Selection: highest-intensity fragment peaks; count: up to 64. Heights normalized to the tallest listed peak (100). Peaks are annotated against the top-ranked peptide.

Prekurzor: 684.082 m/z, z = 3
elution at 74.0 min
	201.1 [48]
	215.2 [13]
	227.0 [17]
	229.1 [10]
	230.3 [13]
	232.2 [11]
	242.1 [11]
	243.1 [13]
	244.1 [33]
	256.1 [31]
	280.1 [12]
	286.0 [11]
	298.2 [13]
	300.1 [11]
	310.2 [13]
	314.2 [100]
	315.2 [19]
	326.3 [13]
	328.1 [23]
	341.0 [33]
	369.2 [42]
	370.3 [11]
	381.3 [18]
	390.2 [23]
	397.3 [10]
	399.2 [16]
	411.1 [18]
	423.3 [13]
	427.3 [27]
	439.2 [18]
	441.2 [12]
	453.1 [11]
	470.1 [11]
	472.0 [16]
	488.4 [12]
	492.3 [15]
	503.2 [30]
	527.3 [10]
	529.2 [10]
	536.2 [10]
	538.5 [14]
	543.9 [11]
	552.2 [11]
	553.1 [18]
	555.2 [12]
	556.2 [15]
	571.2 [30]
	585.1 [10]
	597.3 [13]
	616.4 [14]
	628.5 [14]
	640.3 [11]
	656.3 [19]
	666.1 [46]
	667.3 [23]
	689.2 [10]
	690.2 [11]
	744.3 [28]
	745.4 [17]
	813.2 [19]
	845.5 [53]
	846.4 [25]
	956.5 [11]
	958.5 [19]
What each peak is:
b2 201.1
y2 232.2
b3 314.2
y4 390.2
y9^2 423.3
b4 427.3
y5 503.2
y11^2 536.2
y6 616.4
y13^2 628.5
y8 744.3
y8 isotope 745.4
y9 845.5
y9 isotope 846.4
y10 958.5
Sequence: TVLIPSAIPSIITGAILASGR (confidence 99%)
Share of listed intensity explained: 35%
Backbone bonds with an ion: 12 of 20
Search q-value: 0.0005
Precursor neutral mass: 2049.224 Da
Order not fixed by the main ion series: T1-V2, P5-I8, P9-S10, G14-A15, A18-S19, G20-R21

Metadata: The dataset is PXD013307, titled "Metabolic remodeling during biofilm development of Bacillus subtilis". Sample organism: Bacillus subtilis subsp. subtilis NCIB 3610 = ATCC 6051 = DSM 10. Conditions of this sample: strain: NCIB 3610; material: pellicle biofilm cells; time: 28 h. Digestion: trypsin. Ion dissociation was performed by HCD. Expect fragment mass errors of up to 0.5 m/z.